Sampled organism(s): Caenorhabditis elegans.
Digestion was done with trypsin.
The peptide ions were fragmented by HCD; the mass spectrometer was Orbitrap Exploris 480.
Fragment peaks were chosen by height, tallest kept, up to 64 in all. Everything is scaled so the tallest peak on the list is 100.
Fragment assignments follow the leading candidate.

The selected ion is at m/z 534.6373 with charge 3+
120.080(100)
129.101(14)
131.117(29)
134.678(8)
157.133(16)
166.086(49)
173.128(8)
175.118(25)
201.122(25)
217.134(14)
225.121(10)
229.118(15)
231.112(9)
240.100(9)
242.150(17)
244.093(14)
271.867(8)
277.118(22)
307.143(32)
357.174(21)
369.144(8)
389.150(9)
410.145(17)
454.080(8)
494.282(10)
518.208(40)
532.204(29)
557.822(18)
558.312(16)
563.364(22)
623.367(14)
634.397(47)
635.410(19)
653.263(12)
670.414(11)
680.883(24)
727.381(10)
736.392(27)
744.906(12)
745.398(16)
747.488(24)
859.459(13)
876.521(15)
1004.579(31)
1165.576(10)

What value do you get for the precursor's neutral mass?
That works out to 1600.890 Da: (m/z − 1.00728) × 3.

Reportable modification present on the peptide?
No, there is none to report.

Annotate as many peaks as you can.
175.118 -> y_1 +R, 563.364 -> y_4 +FLK, 634.397 -> y_5 +A, 747.488 -> y_6 +I, 876.521 -> y_7 +E, 1004.579 -> y_8 +Q, 623.367 -> y_10++ +LQ, 680.883 -> y_11++ +D, 744.906 -> y_12++ +Q, 242.150 -> b_2 +IQ, 357.174 -> b_3 +D, 494.282 -> y_8-NH3++, 557.822 -> y_9-H2O++, 558.312 -> y_9-NH3++, 736.392 -> y_12-NH3++, 225.121 -> b_2-NH3, 201.122 -> internal DL-CO, 229.118 -> internal DL, 244.093 -> internal QD, 120.080 -> imm F

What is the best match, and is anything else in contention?
IQDLQQEIAFLKR
How sure: high, 99%

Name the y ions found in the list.
y1, y4, y5, y6, y7, y8, y10, y11 and y12.

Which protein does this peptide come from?
Calponin-homology (CH) domain-containing protein (CELE_F26F4.5, Q19816), residues 270 to 282.

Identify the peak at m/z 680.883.
m/z: 680.883 | Ion: y_11++ | Description: the last 11 residues (DLQQEIAFLKR), charge 2+